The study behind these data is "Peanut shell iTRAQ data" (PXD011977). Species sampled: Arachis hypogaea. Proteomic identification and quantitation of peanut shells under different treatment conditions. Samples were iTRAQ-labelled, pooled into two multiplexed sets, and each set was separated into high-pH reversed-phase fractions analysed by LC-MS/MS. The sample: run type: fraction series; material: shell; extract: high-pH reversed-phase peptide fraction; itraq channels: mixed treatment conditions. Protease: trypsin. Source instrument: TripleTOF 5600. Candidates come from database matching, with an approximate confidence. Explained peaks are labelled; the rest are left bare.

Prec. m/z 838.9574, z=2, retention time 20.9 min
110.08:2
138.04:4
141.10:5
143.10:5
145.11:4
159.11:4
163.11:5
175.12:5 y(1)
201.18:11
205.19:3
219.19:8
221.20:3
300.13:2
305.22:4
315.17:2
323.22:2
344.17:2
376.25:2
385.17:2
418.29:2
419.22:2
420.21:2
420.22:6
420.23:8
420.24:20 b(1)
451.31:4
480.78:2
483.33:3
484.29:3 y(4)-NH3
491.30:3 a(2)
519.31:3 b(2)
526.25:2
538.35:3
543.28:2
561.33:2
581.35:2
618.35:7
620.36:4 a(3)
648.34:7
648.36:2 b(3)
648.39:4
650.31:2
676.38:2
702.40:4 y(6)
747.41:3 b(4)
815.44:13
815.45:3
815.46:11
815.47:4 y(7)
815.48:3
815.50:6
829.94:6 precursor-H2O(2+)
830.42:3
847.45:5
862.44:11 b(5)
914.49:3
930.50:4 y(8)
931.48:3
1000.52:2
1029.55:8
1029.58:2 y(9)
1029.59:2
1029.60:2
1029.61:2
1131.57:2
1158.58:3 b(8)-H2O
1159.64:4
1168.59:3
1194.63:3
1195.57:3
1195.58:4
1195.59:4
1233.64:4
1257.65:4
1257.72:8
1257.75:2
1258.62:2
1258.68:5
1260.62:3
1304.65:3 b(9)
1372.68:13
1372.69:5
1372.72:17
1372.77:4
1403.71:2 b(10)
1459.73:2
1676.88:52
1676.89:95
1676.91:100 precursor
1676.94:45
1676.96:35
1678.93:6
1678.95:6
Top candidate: (+304.21)-DVEVDLSNQVVR (confidence 0.90)
Formula: C64[13C]7H121N20[15N]O25
Calculated mass: 1675.9048 Da
Precursor error: -2.7 ppm
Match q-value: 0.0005